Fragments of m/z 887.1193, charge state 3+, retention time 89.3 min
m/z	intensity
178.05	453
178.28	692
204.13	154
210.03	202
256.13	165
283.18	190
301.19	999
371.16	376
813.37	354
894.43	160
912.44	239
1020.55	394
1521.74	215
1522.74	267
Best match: IVDAQGNDVLIPGTDMPAQYFLPGK
ID confidence: strong, 90%
Competing matches: nothing close
Modifications: none
Precursor error: -0.1 ppm
Backbone bonds with an ion: 6 of 24
Protein match: DNA-directed RNA polymerase subunit beta' (rpoC, P0A8T8)
Residues: 1080-1104
Species: Escherichia coli
Neutral mass: 2658.336 Da
Order not fixed by the main ion series: I1-D8, P12-M16, P17-L22, G24-K25
Marked peaks:
- 204.13: y2+
- 256.13: internal PGT
- 283.18: y3-H2O+
- 301.19: y3+
- 371.16: internal PGTD
- 813.37: b8+
- 894.43: b9-H2O+
- 912.44: b9+
- 1020.55: y9+
- 1521.74: y14+
- 1522.74: y14+ isotope

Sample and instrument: The analysed material came from Escherichia coli. Experimental condition: run type: fraction series; strain: K12; material: affinity pull-down eluate from cell lysate; genotype: SPA-tagged rpoB; treatment: anti-FLAG pull-down, bait RpoB; extract: sulfo-SDA crosslinked tryptic peptides, peptide size exclusion fraction; fraction: SEC fraction 10. Digestion protease: trypsin. Analysis was carried out on Orbitrap Fusion Lumos.